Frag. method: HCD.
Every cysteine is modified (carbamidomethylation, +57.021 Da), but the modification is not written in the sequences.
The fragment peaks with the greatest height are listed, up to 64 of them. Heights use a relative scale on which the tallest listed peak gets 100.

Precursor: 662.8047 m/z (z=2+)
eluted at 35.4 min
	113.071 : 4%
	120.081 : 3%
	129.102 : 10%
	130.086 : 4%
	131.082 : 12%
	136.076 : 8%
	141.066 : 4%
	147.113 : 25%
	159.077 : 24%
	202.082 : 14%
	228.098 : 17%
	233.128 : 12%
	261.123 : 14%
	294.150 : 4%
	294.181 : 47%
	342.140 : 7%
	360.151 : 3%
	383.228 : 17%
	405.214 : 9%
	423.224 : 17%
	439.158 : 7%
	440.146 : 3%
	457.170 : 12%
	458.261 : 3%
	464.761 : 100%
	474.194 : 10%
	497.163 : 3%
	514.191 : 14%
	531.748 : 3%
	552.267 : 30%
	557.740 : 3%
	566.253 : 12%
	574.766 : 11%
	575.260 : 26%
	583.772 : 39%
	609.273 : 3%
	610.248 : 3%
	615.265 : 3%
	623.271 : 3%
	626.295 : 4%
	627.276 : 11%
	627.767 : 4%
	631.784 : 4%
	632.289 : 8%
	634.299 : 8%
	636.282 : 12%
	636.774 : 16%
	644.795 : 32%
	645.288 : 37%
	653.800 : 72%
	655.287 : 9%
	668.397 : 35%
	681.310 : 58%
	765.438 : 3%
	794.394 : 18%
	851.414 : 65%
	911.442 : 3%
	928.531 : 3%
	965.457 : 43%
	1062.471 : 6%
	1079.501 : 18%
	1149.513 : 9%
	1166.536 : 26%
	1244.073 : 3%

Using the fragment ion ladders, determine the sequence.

Since the precursor at m/z 662.8047 has charge 2+, its neutral mass is 1323.595 Da.

The y series is read from the C-terminus and starts from water plus a proton (19.018):
y1 147.113: +128.095 = K
y2 294.181: +147.068 = F
y3 423.224: +129.043 = E
y4 552.267: +129.043 = E
y5 681.310: +129.043 = E
y6 794.394: +113.084 = L/I
y7 851.414: +57.020 = G
y8 965.457: +114.043 = N
y9 1079.501: +114.044 = N
y10 1166.536: +87.035 = S
How far from the last y ion to MH+? 158.07 = possibly A + S, or G + T

b series read N-terminus first; origin at a proton (1.007):
b2 159.077: +158.070 = possibly A + S, or G + T
b4 360.151: +201.074 = possibly N + S
b5 474.194: +114.043 = N

Putting the steps together: <158.070>SNNGLEEEFK. This is not a full sequence. Any L could be I.

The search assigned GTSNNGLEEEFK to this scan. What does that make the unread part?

Gap 158.070 -> GT (158.069)
Calculated mass 1323.594 Da; observed 1323.595 Da.

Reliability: secure, 99%
Ions assigned: 120.081 imm F, 129.102 y1-H2O+, 130.086 y1-NH3+, 131.082 a2+, 141.066 b2-H2O+, 147.113 y1+, 159.077 b2+, 202.082 SN internal, 228.098 b3-H2O+, 294.181 y2+, 342.140 b4-H2O+, 360.151 b4+, 405.214 y3-H2O+, 423.224 y3+, 457.170 b5-NH3+, 474.194 b5+, 514.191 b6-NH3+, 552.267 y4+, 574.766 y10-H2O++, 575.260 y10-NH3++, 583.772 y10++, 626.295 b7-H2O+, 627.276 b7-NH3+, 634.299 y11++, 653.800 prec-H2O++, 681.310 y5+, 794.394 y6+, 851.414 y7+, 965.457 y8+, 1062.471 y9-NH3+, 1079.501 y9+, 1149.513 y10-NH3+, 1166.536 y10+